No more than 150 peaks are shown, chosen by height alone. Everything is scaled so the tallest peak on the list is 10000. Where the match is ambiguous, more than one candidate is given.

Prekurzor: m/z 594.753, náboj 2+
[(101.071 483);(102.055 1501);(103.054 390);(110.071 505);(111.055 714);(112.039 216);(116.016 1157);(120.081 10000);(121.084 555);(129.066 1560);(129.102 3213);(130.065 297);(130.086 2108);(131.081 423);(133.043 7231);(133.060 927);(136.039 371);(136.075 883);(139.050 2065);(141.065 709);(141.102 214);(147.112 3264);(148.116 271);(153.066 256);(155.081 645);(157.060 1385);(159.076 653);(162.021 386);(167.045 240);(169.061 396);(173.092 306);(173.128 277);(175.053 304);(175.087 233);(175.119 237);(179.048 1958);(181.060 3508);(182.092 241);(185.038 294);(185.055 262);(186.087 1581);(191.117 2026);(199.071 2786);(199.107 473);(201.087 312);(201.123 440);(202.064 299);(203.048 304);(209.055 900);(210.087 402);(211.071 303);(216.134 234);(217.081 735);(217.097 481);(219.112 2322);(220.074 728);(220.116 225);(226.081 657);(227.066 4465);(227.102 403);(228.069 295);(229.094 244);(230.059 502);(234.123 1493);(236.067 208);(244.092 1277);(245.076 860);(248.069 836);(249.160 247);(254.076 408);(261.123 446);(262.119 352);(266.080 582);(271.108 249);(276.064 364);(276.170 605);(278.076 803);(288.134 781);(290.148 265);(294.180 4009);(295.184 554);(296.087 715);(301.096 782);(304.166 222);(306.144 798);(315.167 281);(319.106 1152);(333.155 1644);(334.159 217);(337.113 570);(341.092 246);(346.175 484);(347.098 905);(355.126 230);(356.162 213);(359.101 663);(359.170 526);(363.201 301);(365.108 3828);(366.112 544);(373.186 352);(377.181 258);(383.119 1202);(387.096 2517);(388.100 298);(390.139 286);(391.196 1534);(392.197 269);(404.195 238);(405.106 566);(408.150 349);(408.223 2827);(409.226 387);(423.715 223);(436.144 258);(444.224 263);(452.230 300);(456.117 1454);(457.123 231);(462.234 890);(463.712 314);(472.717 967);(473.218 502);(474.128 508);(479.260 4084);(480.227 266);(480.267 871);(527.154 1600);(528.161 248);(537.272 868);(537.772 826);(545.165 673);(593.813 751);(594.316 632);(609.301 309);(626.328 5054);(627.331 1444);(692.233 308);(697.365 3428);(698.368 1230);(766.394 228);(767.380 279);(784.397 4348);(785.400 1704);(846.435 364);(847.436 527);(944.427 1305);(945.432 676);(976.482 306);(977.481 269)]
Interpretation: EDC(+57.02)SAFANFK, probability 99%
Mods: carbamidomethylation on C3
Calculated mass: 1187.4917 Da
Share of listed intensity explained: 63%
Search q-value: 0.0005
Protein: dihydrolipoyllysine-residue acetyltransferase (bma-dlat-1, A0A0H5SLN9)
Position in protein: 168-177
Neutral mass: 1187.491 Da
Residues the ladder does not order: E1-D2
Peak assignments: 102.055 a1 | 120.081 imm. F | 121.084 imm. F+i | 129.102 y1-18 | 130.086 y1-17 | 131.081 int(SA-28) | 133.043 imm. C(cam) | 141.065 int(SA-18) | 147.112 y1 | 148.116 y1+i | 159.076 int(SA) | 186.087 int(AN) | 191.117 int(AF-28) | 217.081 a2 | 219.112 int(AF) | 220.074 int(C(+57.02)S-28) | 220.116 int(AF)+i | 227.066 b2-18 | 228.069 b2-18+i | 230.059 int(C(+57.02)S-18) | 234.123 int(NF-28) | 245.076 b2 | 248.069 int(C(+57.02)S) | 262.119 int(NF) | 276.064 int(DC(+57.02)) | 276.170 y2-18 | 288.134 int(SAF-18) | 290.148 int(AFA) | 294.180 y2 | 295.184 y2+i | 301.096 int(C(+57.02)SA-18) | 306.144 int(SAF) | 319.106 int(C(+57.02)SA) | 333.155 int(FAN) | 334.159 int(FAN)+i | 377.181 int(SAFA) | 387.096 b3-18 | 388.100 b3-18+i | 391.196 y3-17 | 392.197 y3-17+i | 404.195 int(AFAN) | 405.106 b3 | 408.223 y3 | 409.226 y3+i | 462.234 y4-17 | 463.712 y8-18^2 | 472.717 y8^2 | 473.218 y8^2+i | 474.128 b4-18 | 479.260 y4 | 480.267 y4+i | 545.165 b5-18 | 609.301 y5-17 | 626.328 y5 | 627.331 y5+i | 692.233 b6-18 | 697.365 y6 | 698.368 y6+i | 784.397 y7 | 785.400 y7+i | 944.427 y8 | 945.432 y8+i

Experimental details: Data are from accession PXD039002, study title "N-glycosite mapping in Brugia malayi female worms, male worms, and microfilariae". This one is from Brugia malayi. Experimental condition: material: microfilariae; time: microfilariae; treatment: PNGase F deglycosylation in 18O water; extract: total tryptic peptides (no enrichment). The peptides result from digestion with trypsin. Fragmentation: HCD; instrument: Q Exactive.